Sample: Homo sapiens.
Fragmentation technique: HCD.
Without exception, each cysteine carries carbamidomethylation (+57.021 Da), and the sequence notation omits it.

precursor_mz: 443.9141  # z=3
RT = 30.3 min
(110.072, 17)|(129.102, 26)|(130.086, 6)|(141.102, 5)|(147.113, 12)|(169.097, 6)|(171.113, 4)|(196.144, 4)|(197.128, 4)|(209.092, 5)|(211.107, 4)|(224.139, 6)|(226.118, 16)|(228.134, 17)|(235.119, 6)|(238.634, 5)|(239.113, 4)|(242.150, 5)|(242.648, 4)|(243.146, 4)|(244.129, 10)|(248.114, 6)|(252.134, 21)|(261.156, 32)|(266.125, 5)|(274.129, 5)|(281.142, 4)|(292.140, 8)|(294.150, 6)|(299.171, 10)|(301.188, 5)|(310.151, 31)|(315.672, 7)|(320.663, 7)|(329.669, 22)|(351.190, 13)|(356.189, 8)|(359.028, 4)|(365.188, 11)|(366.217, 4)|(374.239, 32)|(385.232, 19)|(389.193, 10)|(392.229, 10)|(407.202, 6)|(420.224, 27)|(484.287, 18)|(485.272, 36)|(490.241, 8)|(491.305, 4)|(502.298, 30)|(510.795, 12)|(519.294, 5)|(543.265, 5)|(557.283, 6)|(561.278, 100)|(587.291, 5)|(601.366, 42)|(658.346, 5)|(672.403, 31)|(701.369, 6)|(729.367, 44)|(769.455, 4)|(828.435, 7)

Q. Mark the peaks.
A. [(147.113, "y1 +K"), (261.156, "y2 +N"), (374.239, "y3 +L"), (502.298, "y4 +Q"), (601.366, "y5 +V"), (301.188, "y5++"), (672.403, "y6 +A"), (769.455, "y7 +P"), (385.232, "y7++"), (510.795, "y10++ +PPG"), (310.151, "b3 +ATH"), (407.202, "b4 +P"), (561.278, "b6 +PG"), (281.142, "b6++"), (329.669, "b7++ +P"), (729.367, "b8 +A"), (365.188, "b8++"), (828.435, "b9 +V"), (129.102, "y1-H2O"), (130.086, "y1-NH3"), (243.146, "y2-H2O"), (244.129, "y2-NH3"), (484.287, "y4-H2O"), (485.272, "y4-NH3"), (292.140, "b3-H2O"), (389.193, "b4-H2O"), (543.265, "b6-H2O"), (320.663, "b7-H2O++"), (701.369, "a8"), (141.102, "internal PA-CO"), (169.097, "internal PA"), (171.113, "internal AV"), (226.118, "internal GPA"), (228.134, "internal VQ"), (235.119, "internal HP"), (239.113, "internal TH"), (242.150, "internal QL"), (252.134, "internal PPG"), (299.171, "internal AVQ"), (420.224, "internal PPGPA"), (519.294, "internal PPGPAV"), (110.072, "immonium H")]

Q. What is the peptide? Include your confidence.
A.
  ATHPPGPAVQLNK, probability 99%

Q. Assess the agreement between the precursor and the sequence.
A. Calculated m/z 443.9140 implies an error of +0.3 ppm.

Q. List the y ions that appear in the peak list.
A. y1, y2, y3, y4, y5, y6, y7 and y10.